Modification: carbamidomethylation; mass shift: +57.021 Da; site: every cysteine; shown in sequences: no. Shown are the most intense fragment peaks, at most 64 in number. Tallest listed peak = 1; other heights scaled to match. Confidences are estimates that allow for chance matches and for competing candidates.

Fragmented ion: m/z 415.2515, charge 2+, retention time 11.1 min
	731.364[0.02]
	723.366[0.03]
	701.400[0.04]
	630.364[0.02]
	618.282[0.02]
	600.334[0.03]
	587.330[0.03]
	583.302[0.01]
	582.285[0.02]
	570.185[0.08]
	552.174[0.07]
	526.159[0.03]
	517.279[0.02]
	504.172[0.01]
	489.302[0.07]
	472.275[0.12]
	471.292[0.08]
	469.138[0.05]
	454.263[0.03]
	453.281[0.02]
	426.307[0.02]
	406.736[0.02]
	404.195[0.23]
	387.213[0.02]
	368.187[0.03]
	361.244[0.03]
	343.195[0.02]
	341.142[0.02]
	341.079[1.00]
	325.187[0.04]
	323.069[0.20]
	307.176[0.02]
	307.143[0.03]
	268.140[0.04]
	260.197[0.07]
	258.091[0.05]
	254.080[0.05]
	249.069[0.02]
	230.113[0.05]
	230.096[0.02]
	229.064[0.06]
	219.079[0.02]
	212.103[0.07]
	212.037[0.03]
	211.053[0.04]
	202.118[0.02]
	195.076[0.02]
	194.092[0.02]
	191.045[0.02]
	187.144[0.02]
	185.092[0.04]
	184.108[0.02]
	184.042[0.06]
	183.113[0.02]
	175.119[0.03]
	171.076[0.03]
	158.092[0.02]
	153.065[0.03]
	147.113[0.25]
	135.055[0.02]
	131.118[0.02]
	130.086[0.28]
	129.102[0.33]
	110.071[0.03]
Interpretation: KALIPCK, 0.99
PTMs: only the fixed ones; Formula: C37H68N10O9S; Theoretical neutral mass: 828.4891 Da; Precursor error: -0.8 ppm; Intensity explained: 30%; Backbone bonds with an ion: 6 of 6; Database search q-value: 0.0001; Species: Homo sapiens
What each peak is:
	731.364[0.02] [?]
	723.366[0.03] [?]
	701.400[0.04] [y6]
	630.364[0.02] [y5]
	618.282[0.02] [?]
	600.334[0.03] [?]
	587.330[0.03] [?]
	583.302[0.01] [?]
	582.285[0.02] [?]
	570.185[0.08] [?]
	552.174[0.07] [?]
	526.159[0.03] [?]
	517.279[0.02] [y4]
	504.172[0.01] [?]
	489.302[0.07] [?]
	472.275[0.12] [?]
	471.292[0.08] [?]
	469.138[0.05] [?]
	454.263[0.03] [?]
	453.281[0.02] [?]
	426.307[0.02] [b4]
	406.736[0.02] [prec-17^2+]
	404.195[0.23] [y3]
	387.213[0.02] [?]
	368.187[0.03] [?]
	361.244[0.03] [?]
	343.195[0.02] [?]
	341.142[0.02] [?]
	341.079[1.00] [?]
	325.187[0.04] [?]
	323.069[0.20] [?]
	307.176[0.02] [y5-17^2+]
	307.143[0.03] [y2]
	268.140[0.04] [?]
	260.197[0.07] [?]
	258.091[0.05] [?]
	254.080[0.05] [?]
	249.069[0.02] [?]
	230.113[0.05] [?]
	230.096[0.02] [?]
	229.064[0.06] [?]
	219.079[0.02] [?]
	212.103[0.07] [?]
	212.037[0.03] [?]
	211.053[0.04] [?]
	202.118[0.02] [?]
	195.076[0.02] [?]
	194.092[0.02] [?]
	191.045[0.02] [?]
	187.144[0.02] [?]
	185.092[0.04] [?]
	184.108[0.02] [?]
	184.042[0.06] [?]
	183.113[0.02] [b2-17]
	175.119[0.03] [?]
	171.076[0.03] [?]
	158.092[0.02] [?]
	153.065[0.03] [?]
	147.113[0.25] [y1]
	135.055[0.02] [?]
	131.118[0.02] [?]
	130.086[0.28] [y1-17]
	129.102[0.33] [y1-18]
	110.071[0.03] [?]

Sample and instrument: Taxonomy: Homo sapiens. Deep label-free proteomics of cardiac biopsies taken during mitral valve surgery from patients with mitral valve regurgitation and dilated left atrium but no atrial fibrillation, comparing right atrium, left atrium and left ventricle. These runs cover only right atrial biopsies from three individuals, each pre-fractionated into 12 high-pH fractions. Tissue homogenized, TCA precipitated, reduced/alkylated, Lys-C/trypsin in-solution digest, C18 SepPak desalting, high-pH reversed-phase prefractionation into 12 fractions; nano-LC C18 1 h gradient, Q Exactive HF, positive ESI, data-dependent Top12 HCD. Conditions of this sample: material: right atrium biopsy; clinical group: mitral valve regurgitation; fraction: 9. The sample was digested using trypsin. Fragmentation: HCD.